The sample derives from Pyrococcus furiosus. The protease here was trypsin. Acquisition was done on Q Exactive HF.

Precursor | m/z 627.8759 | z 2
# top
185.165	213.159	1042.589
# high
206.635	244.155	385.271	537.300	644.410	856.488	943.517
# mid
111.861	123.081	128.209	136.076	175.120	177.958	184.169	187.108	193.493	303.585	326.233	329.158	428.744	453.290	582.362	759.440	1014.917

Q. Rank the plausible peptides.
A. {"IVVSPDSILVGR": "99%"}

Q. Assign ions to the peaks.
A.
175.120 → y1
185.165 → a2
187.108 → internal-VS
213.159 → b2
428.744 → y8++
644.410 → y6
759.440 → y7
856.488 → y8
943.517 → y9
1042.589 → y10

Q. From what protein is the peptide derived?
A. Potassium channel related protein (PF0147, Q8U4E1), residues 126 to 137.

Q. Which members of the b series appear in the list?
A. b2.

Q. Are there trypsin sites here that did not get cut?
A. None.

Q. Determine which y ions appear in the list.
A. y1, y6, y7, y8, y9 and y10.